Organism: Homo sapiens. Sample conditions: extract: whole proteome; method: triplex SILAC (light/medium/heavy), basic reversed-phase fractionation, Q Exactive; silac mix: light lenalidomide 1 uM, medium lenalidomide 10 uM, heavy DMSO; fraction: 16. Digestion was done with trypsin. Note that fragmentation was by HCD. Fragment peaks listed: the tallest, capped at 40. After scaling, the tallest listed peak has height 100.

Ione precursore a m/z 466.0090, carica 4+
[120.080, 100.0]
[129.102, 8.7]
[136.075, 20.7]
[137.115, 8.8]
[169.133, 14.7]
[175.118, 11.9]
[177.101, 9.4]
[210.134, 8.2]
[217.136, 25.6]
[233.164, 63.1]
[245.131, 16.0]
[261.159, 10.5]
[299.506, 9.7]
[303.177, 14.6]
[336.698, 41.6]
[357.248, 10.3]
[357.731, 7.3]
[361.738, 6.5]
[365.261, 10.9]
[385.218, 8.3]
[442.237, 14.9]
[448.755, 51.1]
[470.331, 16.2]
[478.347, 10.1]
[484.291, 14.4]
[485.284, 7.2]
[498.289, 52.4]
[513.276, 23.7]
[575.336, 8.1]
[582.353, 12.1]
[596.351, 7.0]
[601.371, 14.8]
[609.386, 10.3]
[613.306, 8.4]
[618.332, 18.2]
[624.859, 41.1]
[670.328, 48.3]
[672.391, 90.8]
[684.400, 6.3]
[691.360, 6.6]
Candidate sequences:
  RLDGAINRVPVGFYQR (99%)
Monoisotopic mass: 1860.0118 Da
Mass error: -2.7 ppm
Matched intensity: 50%
Cleavages seen: 10 of 15
Protein match: Phosphorylase b kinase regulatory subunit alpha, liver isoform (PHKA2, P46019)
Organism: Homo sapiens
Precursor neutral mass: 1860.007 Da
Matched peaks:
ion	m/z
y1+ +R	175.118
y2+ +Q	303.177
y4+ +FY	613.306
y5+ +G	670.328
y10++	618.332
b3+ +RLD	385.218
b4+ +G	442.237
b5+ +A	513.276
b8++ +INR	448.755
b8+++	299.506
b9++ +V	498.289
b11++ +PV	596.351
b12++ +G	624.859
a5+	485.284
immonium F	120.080
immonium Y	136.075